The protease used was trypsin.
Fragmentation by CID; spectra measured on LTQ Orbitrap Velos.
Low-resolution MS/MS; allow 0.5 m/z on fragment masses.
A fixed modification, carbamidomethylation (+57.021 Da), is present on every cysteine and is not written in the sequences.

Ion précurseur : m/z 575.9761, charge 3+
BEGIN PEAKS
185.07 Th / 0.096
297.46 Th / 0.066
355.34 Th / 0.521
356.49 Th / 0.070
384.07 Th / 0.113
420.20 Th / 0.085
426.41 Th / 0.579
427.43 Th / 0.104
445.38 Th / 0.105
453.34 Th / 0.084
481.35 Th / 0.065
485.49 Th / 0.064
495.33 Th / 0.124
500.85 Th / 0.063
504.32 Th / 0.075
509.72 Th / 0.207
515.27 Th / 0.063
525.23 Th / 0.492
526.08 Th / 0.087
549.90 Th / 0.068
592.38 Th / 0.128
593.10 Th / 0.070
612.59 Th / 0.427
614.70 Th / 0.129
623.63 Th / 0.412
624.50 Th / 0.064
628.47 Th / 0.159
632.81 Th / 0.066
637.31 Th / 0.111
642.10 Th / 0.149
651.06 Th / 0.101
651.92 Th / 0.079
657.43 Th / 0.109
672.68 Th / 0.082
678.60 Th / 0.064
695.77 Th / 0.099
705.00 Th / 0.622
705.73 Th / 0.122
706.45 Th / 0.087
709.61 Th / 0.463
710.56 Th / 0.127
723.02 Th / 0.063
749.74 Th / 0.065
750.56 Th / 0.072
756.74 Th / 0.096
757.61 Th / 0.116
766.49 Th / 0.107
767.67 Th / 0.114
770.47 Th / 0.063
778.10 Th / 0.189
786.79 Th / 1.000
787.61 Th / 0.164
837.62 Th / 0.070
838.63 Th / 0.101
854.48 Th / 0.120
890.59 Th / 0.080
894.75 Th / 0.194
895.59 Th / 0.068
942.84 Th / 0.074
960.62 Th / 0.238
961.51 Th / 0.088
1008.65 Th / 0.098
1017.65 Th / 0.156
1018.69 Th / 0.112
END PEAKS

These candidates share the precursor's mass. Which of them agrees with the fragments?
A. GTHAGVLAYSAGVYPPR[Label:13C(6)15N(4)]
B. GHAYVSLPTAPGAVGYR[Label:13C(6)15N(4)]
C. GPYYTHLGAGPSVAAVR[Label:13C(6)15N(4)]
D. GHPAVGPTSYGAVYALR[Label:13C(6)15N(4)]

C, that is, GPYYTHLGAGPSVAAVR[Label:13C(6)15N(4)]. b and y ions that find a matching peak: 4 for A, 4 for B, 20 for C and 3 for D.

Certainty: firm, 99%
Peak annotations:
355.34 y3
356.49 y3+i
384.07 y8^2
426.41 y4
427.43 y4+i
445.38 b8^2
453.34 a4
481.35 b4
504.32 y11^2
509.72 b10^2
612.59 y6
623.63 y13^2
642.10 b13-18^2
651.06 b13^2
705.00 y14^2
709.61 y7
710.56 y7+i
766.49 y8
786.79 y15^2
837.62 y9
894.75 y10
895.59 y10+i
960.62 b9
961.51 b9+i
1017.65 b10
1018.69 b10+i